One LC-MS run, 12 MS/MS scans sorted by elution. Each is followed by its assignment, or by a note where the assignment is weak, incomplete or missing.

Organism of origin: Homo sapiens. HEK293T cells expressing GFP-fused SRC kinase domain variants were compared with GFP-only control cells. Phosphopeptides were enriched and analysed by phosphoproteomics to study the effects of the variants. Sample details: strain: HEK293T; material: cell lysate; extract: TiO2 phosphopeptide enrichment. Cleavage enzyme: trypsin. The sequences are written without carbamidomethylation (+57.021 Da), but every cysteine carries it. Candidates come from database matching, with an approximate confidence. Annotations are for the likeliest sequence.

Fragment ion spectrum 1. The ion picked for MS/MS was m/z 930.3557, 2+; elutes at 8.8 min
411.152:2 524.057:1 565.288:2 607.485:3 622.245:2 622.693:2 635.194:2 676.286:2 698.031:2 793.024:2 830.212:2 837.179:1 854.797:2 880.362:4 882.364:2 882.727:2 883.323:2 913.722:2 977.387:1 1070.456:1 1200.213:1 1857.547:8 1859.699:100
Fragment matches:
* 676.29 = y6
* 977.39 = y9 +GED
* 883.32 = b8
* 1859.70 = precursor
Possible identities:
1. KGSGS(+79.97)EQEGEDEEGGER: 0.35
2. KGS(+79.97)GSEQEGEDEEGGER: 0.25
The site of the modification is ambiguous.

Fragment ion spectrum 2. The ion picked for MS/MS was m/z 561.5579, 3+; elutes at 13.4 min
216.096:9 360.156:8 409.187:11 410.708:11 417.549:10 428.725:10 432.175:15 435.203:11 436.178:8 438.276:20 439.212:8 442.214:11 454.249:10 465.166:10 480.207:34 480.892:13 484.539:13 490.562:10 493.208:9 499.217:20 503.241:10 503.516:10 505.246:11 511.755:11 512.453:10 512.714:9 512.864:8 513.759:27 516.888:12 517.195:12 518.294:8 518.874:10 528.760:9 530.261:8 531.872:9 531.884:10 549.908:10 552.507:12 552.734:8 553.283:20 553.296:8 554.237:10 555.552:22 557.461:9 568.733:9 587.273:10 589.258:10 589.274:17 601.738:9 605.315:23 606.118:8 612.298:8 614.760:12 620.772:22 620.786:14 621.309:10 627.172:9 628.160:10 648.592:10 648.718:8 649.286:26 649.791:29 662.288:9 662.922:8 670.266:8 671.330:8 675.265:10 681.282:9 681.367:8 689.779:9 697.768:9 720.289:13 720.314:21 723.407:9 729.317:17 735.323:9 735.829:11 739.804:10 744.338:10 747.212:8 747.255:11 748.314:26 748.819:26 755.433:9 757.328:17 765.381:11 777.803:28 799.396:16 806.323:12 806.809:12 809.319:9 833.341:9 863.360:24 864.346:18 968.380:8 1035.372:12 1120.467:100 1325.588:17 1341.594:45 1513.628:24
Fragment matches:
* 605.32 = y5
* 799.40 = y7 +GH
* 720.29 = y12++
* 777.80 = y13++ +D
* 518.87 = y13+++
* 627.17 = b6
* 620.77 = y11-H3PO4++
* 1341.59 = y12-H3PO4
* 757.33 = y14-H3PO4++
* 216.10 = a3
* 555.55 = precursor-H2O+++
Possible identities:
1. AGDTS(+79.97)DQEGHSLEEK: 0.90
2. AGDT(+79.97)SDQEGHSLEEK: 0.05
The site of the modification is ambiguous.

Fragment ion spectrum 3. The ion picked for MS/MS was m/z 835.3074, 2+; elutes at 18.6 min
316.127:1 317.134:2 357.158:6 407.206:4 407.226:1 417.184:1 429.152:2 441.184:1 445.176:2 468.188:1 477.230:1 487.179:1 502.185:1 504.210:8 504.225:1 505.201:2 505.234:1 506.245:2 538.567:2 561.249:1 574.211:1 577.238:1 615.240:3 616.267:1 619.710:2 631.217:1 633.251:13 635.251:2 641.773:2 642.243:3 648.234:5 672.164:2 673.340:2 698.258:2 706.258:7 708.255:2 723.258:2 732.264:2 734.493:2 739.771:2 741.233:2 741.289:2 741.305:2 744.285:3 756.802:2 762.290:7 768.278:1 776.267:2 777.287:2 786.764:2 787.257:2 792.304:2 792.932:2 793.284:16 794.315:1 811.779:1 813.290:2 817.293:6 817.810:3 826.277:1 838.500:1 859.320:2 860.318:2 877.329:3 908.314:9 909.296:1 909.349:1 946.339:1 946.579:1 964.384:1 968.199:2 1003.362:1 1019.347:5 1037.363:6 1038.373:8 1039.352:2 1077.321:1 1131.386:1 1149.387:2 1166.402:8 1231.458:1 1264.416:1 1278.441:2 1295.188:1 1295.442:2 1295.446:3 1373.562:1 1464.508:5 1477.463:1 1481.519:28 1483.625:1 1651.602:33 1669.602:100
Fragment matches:
* 706.26 = y6
* 793.28 = y7 +S
* 908.31 = y8 +D
* 1037.36 = y9 +E
* 1166.40 = y10 +E
* 1295.44 = y11 +E
* 648.23 = y11++
* 1481.52 = y12 +W
* 504.21 = b4
* 633.25 = b5 +E
* 762.29 = b6 +E
* 877.33 = b7 +D
* 1264.42 = b10 +SGY(+79.97)
* 631.22 = y5-H2O
* 776.27 = y7-NH3
* 1019.35 = y9-H2O
* 1149.39 = y10-NH3
* 1278.44 = y11-NH3
* 1464.51 = y12-NH3
* 732.26 = y12-H2O++
* 357.16 = b3-H2O
* 615.24 = b5-H2O
* 744.29 = b6-H2O
* 859.32 = b7-H2O
* 946.34 = b8-H2O
* 1003.36 = b9-H2O
* 1477.46 = b13-H2O
* 1669.60 = precursor
* 1038.37 = y9 M+1
Possible identities:
1. STWEEEDSGY(+79.97)GSSR: 0.99

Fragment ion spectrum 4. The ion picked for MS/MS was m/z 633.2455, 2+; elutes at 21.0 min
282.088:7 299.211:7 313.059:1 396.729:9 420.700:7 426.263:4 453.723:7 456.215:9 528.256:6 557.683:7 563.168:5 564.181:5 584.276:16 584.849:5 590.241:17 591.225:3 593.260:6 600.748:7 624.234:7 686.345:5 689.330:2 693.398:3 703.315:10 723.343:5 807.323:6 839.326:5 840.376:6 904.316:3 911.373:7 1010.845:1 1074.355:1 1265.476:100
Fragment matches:
* 590.24 = y4
* 703.32 = y5 +I
* 840.38 = y6 +H
* 420.70 = y6++
* 456.22 = y7++ +A
* 563.17 = b4
* 282.09 = b4++
* 1074.36 = b8-NH3
* 624.23 = precursor-H2O++
* 1265.48 = precursor
Possible identities:
1. (-17.03)-QY(+79.97)AHIY(+79.97)ATR: 0.95

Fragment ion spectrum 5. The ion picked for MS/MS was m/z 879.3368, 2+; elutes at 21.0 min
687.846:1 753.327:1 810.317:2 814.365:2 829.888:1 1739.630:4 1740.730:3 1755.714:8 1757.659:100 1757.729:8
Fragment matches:
* 810.32 = y6
* 1757.66 = precursor
Possible identities:
1. KTESGMY(+79.97)ACDLCDK: 0.30
2. KTES(+79.97)GMYACDLCDK: 0.20
3. KT(+79.97)ESGMYACDLCDK: 0.10
The site of the modification is ambiguous.

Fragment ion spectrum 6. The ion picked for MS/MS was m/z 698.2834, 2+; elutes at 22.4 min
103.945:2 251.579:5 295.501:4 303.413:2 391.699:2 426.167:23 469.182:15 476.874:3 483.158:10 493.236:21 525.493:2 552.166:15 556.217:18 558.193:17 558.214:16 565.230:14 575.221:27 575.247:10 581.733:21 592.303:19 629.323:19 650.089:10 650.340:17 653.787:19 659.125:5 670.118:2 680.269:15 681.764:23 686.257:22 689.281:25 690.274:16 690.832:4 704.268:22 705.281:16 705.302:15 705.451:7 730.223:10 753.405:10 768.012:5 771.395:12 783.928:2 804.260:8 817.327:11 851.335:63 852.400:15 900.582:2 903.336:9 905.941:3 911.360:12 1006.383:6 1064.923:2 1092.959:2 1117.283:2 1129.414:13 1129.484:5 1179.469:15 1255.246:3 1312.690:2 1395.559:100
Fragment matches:
* 493.24 = y5
* 592.30 = y6 +V
* 804.26 = b6
* 903.34 = b7 +V
* 689.28 = precursor-H2O++
* 1395.56 = precursor
Possible identities:
1. CGTEY(+79.97)LVSSSGR: 0.55
2. CGT(+79.97)EYLVSSSGR: 0.05
The site of the modification is ambiguous.

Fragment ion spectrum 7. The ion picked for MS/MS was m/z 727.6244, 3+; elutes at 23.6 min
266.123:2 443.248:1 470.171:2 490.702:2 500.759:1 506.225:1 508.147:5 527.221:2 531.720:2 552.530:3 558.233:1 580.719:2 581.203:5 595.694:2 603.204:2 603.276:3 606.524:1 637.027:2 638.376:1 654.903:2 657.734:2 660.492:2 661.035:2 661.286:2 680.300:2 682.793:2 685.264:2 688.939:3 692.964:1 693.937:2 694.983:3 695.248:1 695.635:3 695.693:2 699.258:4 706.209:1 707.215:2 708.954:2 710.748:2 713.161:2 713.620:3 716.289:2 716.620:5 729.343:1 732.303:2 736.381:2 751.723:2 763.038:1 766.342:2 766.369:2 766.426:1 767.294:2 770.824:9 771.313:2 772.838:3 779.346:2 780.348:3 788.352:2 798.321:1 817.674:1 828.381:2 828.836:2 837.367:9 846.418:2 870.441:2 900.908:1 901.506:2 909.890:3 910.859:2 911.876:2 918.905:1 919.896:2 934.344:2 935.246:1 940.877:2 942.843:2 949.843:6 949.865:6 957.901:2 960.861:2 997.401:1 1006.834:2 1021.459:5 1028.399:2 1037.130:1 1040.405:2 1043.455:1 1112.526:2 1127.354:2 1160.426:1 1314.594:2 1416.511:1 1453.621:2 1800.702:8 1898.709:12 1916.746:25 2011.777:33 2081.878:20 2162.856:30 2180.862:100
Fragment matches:
* 506.23 = y4
* 603.28 = y5 +P
* 766.34 = y6 +Y
* 1021.46 = y9 +PGT
* 772.84 = y13++
* 837.37 = y14++ +E
* 1916.75 = y15 +Y(+79.97)
* 1040.41 = y16++ +Y
* 693.94 = y16+++
* 508.15 = b3 +TYY(+79.97)
* 1160.43 = b8
* 657.73 = b10++ +PG
* 828.84 = y14-NH3++
* 1898.71 = y15-H2O
* 909.89 = y15-H3PO4++
* 949.87 = y15-H2O++
* 706.21 = b5-H2O
* 531.72 = b8-H3PO4++
* 699.26 = b11-H2O++
* 2180.86 = precursor
Possible identities:
1. TYY(+79.97)ESVRT(+79.97)PGTYPEDSR: 0.60
2. TYY(+79.97)ES(+79.97)VRTPGTYPEDSR: 0.20
3. TY(+79.97)YESVRT(+79.97)PGTYPEDSR: 0.10
The site of the modification is ambiguous.

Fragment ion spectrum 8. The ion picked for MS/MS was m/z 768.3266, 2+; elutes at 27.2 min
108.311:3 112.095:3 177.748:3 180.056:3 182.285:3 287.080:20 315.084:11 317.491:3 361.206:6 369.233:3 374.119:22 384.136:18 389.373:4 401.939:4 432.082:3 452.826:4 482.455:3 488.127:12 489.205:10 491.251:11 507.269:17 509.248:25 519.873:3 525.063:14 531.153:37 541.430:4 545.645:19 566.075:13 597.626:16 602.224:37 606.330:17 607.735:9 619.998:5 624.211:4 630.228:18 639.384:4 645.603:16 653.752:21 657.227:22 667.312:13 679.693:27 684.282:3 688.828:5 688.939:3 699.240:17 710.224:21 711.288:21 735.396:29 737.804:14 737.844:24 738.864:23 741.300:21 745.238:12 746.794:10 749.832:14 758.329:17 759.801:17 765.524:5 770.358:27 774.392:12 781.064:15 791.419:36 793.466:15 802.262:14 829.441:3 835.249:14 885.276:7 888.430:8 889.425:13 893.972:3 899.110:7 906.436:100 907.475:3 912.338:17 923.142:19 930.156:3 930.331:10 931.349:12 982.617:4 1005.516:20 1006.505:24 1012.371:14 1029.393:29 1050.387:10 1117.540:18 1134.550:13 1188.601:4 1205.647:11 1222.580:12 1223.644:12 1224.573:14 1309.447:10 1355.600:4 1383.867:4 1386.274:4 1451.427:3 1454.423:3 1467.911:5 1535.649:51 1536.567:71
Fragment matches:
* 507.27 = y4
* 606.33 = y5 +V
* 791.42 = y7 +GQ
* 906.44 = y8 +D
* 1005.52 = y9 +V
* 1134.55 = y10 +E
* 531.15 = b4
* 630.23 = b5 +V
* 745.24 = b6 +D
* 802.26 = b7 +G
* 930.33 = b8 +Q
* 1029.39 = b9 +V
* 774.39 = y7-NH3
* 888.43 = y8-H2O
* 889.43 = y8-NH3
* 1117.54 = y10-NH3
* 1012.37 = b9-NH3
* 287.08 = a2
* 374.12 = a3
* 602.22 = a5
* 1535.65 = precursor
Possible identities:
1. AY(+79.97)SEVDGQVFQGR: 0.98

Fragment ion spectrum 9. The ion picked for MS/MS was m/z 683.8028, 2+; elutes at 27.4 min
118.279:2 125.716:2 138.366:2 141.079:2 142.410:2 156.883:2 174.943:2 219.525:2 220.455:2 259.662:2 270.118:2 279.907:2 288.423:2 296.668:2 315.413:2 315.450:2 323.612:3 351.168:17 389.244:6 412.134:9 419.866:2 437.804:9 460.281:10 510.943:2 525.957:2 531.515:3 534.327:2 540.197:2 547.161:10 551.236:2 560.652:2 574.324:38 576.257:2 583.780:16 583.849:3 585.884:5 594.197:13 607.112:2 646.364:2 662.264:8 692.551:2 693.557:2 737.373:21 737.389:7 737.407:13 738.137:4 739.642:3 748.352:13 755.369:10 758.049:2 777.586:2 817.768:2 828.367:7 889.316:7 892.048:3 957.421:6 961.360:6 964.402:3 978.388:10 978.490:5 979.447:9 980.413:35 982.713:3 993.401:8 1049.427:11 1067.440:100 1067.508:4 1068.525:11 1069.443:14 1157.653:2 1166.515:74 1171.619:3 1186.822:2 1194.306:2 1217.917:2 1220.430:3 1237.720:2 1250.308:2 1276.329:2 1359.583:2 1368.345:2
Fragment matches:
* 389.24 = y3 +LEK
* 460.28 = y4 +A
* 574.32 = y5 +N
* 737.39 = y6 +Y
* 980.41 = y7 +Y(+79.97)
* 1067.44 = y8 +S
* 1166.52 = y9 +V
* 1049.43 = y8-H2O
* 889.32 = b7-H2O
* 961.36 = b8-NH3
Possible identities:
1. EAVSY(+79.97)YNALEK: 0.98

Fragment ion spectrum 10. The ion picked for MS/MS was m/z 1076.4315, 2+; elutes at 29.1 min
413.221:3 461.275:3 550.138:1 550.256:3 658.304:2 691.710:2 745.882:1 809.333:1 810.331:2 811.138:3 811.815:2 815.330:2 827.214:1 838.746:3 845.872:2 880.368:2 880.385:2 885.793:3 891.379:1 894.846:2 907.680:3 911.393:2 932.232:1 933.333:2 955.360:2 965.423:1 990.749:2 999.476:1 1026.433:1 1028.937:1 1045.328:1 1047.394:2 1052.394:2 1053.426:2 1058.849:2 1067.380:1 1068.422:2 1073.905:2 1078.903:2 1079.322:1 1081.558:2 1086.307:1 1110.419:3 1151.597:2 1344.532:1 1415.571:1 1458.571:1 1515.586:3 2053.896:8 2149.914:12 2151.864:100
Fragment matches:
* 461.28 = y5
* 1458.57 = y14
* 1515.59 = y15 +G
* 894.85 = y18++ +ADS
* 550.26 = b5
* 809.33 = b8 +SGD
* 880.37 = b9 +A
* 1110.42 = b11 +DD
* 810.33 = y17-H3PO4++
* 845.87 = y18-H3PO4++
* 2151.86 = precursor
Possible identities:
1. YLSADSGDADDS(+79.97)DADLGSAVK: 0.80
2. YLSADSGDADDSDADLGS(+79.97)AVK: 0.10
The site of the modification is ambiguous.

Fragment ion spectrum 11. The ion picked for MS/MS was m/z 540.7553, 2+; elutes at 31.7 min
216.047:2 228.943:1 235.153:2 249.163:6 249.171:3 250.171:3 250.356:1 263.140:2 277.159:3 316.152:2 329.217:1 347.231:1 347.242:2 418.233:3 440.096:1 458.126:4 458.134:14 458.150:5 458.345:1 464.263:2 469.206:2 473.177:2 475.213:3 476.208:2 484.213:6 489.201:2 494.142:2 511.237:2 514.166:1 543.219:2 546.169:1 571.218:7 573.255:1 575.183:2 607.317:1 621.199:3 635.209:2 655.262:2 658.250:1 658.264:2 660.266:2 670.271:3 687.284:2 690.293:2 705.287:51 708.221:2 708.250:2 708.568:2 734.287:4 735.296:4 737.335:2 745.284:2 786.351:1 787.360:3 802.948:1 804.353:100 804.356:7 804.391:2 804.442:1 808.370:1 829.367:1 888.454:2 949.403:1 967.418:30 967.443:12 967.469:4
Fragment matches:
* 347.23 = y3 +LSK
* 705.29 = y5 +Y(+79.97)D
* 804.35 = y6 +V
* 967.42 = y7 +Y
* 484.21 = y7++
* 277.16 = b2 +LY
* 734.29 = b5 +VY(+79.97)D
* 329.22 = y3-H2O
* 687.28 = y5-H2O
* 786.35 = y6-H2O
* 949.40 = y7-H2O
* 475.21 = y7-H2O++
* 829.37 = b6-H2O
* 249.16 = a2
* 263.14 = internal YV
* 316.15 = internal DLS
* 458.13 = internal VY(+79.97)D
* 571.22 = internal VY(+79.97)DL
* 621.20 = internal YVY(+79.97)D
Possible identities:
1. LYVY(+79.97)DLSK: 0.98

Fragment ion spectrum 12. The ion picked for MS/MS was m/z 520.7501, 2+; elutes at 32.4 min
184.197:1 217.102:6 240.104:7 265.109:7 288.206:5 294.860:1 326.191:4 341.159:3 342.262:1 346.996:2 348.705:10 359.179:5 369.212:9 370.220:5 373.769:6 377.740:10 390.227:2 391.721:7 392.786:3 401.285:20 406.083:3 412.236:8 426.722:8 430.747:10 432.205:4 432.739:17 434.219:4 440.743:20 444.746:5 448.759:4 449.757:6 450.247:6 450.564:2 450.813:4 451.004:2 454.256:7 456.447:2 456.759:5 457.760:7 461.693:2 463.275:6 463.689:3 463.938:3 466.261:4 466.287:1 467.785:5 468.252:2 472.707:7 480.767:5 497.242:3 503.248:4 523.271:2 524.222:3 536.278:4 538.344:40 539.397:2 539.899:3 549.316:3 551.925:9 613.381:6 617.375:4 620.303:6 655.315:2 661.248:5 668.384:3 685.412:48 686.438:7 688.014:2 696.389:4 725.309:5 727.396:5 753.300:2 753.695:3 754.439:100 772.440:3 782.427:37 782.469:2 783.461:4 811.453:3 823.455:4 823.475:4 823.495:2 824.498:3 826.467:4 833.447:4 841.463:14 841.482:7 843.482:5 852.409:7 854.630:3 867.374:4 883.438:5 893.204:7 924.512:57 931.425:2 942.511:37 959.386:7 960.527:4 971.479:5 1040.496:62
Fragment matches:
* 401.29 = y3 +LLR
* 538.34 = y4 +H
* 685.41 = y5 +F
* 852.41 = y6 +S(+79.97)
* 753.30 = b6
* 668.38 = y5-NH3
* 754.44 = y6-H3PO4
* 841.46 = y7-H3PO4
* 655.32 = b6-H3PO4
Possible identities:
1. TSS(+79.97)FHLLR: 0.85
2. T(+79.97)SSFHLLR: 0.10
3. TS(+79.97)SFHLLR: 0.05
The site of the modification is ambiguous.